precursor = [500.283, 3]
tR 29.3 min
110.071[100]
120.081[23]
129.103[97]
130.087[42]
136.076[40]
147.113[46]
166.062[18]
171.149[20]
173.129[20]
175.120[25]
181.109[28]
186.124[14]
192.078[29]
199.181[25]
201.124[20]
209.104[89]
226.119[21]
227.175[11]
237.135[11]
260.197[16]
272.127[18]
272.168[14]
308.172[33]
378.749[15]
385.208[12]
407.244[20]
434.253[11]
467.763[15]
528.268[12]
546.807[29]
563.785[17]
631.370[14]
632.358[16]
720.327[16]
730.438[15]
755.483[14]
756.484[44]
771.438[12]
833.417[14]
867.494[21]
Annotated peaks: immonium H 110.071 | y(1)-H2O 129.103 | y(1)-NH3 130.087 | y(1) 147.113 | a(2) 181.109 | int. LL-CO 199.181 | b(2) 209.104 | int. PQ 226.119 | int. LL 227.175 | int. HV 237.135 | y(2) 260.197 | b(3) 308.172 | b(7)++ 385.208 | b(4) 407.244 | y(7)++ 434.253 | y(9)++ 546.807 | b(10)++ 563.785 | y(5) 631.370 | b(6) 632.358 | y(6) 730.438 | y(7) 867.494
What it could be:
#1 AHVVPQHVEELLK: very strong
Modifications: none
Molecular formula: C68H111N19O19
Matched intensity: 64%
Bonds covered: 9 of 12
Order not shown by the fragments: A1-H2, P5-Q6

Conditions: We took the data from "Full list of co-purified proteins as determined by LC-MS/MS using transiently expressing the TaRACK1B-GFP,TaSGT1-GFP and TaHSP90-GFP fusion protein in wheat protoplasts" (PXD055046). The sample derives from Triticum aestivum. The sample: material: protoplasts; genotype: transient expression of TaSGT1-GFP; treatment: bait TaSGT1-GFP; time: 16 h after transfection; extract: immunoprecipitation eluate. The digestion used trypsin. Tandem mass spectra were obtained by HCD.